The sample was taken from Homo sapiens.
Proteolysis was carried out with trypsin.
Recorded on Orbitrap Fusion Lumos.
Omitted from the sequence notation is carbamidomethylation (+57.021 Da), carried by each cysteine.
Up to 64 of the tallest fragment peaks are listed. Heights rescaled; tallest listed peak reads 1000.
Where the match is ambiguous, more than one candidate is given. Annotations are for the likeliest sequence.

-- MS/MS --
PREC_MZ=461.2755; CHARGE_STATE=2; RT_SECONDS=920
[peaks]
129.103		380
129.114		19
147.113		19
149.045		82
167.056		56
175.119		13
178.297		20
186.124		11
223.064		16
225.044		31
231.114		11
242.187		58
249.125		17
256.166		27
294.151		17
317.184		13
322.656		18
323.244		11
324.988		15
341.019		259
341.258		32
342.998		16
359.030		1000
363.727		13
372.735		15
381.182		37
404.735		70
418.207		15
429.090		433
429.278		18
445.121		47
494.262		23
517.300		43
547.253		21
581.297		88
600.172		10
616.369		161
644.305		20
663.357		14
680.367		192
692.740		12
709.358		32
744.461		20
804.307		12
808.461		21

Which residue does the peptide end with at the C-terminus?
Lysine, written K.

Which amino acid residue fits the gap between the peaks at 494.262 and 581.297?
The separation is 87.035, consistent with serine (S) at residue mass 87.032.

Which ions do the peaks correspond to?
147.113  y1
294.151  y2
381.182  y3
494.262  y4
581.297  y5
680.367  y6
808.461  y7
404.735  y7++
242.187  b2
341.258  b3
129.103  y1-H2O
317.184  y3-CH4SO
517.300  y5-CH4SO
616.369  y6-CH4SO
744.461  y7-CH4SO
372.735  y7-CH4SO++
323.244  b3-H2O
429.278  precursor-CH4SO++

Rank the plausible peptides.
#1 IKVSLSM(+15.99)K, very high, 99%

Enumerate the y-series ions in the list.
y1, y2, y3, y4, y5, y6 and y7.

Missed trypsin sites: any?
Number missed: 1, directly after K2.